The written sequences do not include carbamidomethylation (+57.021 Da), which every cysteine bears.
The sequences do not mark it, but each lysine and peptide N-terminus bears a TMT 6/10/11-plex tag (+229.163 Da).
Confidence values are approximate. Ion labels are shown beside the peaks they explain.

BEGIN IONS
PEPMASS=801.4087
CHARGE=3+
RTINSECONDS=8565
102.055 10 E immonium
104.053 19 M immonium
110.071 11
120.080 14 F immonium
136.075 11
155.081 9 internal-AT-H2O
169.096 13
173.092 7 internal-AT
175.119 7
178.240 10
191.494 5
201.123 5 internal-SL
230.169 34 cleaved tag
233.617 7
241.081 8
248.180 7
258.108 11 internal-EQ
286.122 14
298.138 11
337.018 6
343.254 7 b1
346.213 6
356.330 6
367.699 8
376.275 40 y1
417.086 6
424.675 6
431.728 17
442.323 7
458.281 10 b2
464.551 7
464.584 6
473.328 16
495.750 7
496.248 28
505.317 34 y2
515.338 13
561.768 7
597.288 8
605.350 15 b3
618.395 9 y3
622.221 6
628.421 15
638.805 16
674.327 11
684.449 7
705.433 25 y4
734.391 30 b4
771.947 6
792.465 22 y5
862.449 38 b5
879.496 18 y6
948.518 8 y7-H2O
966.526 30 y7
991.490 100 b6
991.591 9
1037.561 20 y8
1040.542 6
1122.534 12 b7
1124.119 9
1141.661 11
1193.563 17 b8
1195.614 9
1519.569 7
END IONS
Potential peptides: {"LDFEQEMATAASSSSLEK": 0.99}
Modifications: only the fixed ones
Formula: C97[13C]8H170N22[15N]2O37S
Calculated mass: 2401.2089 Da

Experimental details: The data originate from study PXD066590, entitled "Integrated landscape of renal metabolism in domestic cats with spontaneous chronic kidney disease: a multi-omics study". Sample species: Felis catus. Experimental condition: material: kidney cortex. Protein cleavage by trypsin. MS instrument: Orbitrap Fusion Lumos.